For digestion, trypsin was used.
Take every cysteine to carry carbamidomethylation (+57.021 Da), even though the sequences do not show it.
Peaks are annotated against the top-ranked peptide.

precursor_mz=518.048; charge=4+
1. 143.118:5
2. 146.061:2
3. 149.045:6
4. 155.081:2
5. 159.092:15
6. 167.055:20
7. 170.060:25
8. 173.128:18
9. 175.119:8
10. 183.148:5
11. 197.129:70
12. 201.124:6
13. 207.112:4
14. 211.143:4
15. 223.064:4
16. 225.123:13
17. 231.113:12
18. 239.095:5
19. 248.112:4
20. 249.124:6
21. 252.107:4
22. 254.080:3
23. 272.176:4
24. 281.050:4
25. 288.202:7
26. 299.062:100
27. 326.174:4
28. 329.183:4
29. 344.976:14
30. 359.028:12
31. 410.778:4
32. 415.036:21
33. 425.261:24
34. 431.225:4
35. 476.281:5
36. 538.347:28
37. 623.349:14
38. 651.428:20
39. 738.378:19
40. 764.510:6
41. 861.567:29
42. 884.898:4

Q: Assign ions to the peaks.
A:
* 175.119 = y1
* 288.202 = y2
* 425.261 = y3
* 538.347 = y4
* 651.428 = y5
* 764.510 = y6
* 861.567 = y7
* 225.123 = b2
* 207.112 = b2-H2O
* 197.129 = a2
* 326.174 = a3
* 329.183 = int(SIQ)

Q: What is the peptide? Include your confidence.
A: [Gln->pyro-Glu]-QIEFSIQHNKPLIIHIR
Confidence in the match: 99%